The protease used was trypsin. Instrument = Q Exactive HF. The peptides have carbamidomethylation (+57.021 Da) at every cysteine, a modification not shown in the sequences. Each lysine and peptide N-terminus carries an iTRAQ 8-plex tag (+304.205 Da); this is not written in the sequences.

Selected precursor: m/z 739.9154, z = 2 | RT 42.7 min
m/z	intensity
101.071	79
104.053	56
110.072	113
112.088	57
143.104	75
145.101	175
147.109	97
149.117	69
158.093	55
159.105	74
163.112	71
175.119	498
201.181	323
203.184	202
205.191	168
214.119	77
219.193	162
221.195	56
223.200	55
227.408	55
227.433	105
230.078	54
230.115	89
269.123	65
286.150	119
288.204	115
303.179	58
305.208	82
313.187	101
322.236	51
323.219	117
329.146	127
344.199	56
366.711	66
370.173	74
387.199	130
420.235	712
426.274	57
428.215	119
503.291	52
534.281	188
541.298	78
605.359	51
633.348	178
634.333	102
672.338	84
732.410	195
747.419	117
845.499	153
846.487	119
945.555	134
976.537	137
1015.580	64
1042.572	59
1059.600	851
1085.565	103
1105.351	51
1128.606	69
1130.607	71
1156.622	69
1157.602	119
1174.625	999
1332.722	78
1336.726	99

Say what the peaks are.
175.119 y1 +R, 303.179 y2 +Q, 503.291 y4 +VT, 634.333 y5 +M, 747.419 y6 +L, 846.487 y7 +V, 945.555 y8 +V, 1059.600 y9 +N, 420.235 b1 +N(deam), 534.281 b2 +N, 633.348 b3 +V, 732.410 b4 +V, 845.499 b5 +L, 976.537 b6 +M, 158.093 y1-NH3, 286.150 y2-NH3, 387.199 y3-NH3, 1042.572 y9-NH3, 605.359 a3, 214.119 internal NV, 230.115 internal TQ, 313.187 internal NVV, 344.199 internal VLM, 101.071 imm(Q), 104.053 imm(M), 112.088 imm(R-NH3)

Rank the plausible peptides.
N(deam)NVVLMVTQR [0.99]

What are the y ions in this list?
y1, y2, y4, y5, y6, y7, y8 and y9.

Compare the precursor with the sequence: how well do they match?
Taking 739.9188 as the calculated m/z, the error equals -4.5 ppm.

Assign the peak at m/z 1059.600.
m/z 1059.600 = y9; the last 9 residues (NVVLMVTQR), charge 1+.

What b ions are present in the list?
b1, b2, b3, b4, b5 and b6.